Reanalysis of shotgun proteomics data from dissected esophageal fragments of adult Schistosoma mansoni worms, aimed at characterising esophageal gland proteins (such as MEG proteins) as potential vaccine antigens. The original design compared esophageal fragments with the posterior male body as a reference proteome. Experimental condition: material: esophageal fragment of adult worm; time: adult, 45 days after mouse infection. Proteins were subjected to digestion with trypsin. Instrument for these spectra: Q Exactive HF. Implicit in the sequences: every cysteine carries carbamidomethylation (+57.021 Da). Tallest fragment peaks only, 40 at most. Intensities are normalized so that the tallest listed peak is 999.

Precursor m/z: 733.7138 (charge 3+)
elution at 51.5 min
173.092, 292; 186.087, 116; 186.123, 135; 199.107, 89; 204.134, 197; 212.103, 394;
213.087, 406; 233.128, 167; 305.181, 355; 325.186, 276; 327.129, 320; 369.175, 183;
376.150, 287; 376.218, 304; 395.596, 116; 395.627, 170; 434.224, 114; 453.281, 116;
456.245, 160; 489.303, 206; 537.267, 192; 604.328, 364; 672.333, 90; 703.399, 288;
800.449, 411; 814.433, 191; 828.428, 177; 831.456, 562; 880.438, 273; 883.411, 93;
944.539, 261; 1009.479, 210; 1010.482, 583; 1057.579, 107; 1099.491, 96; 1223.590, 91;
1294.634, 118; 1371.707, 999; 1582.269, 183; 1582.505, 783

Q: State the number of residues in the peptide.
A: Peptide length = 20 residues.

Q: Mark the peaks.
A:
204.134  y2
305.181  y3
376.218  y4
489.303  y5
604.328  y6
703.399  y7
831.456  y8
944.539  y9
1371.707  y13
376.150  b3
828.428  b7
186.123  y2-H2O
814.433  y8-NH3
233.128  a2
173.092  internal AT
212.103  internal PN
213.087  internal PD
325.186  internal PNI
327.129  internal DPN
453.281  internal PNIK
456.245  internal IQVD
537.267  internal PDPNI

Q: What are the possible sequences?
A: YPDPNIKPNDTIQVDIATGK, probability 99%

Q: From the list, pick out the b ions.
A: b3 and b7.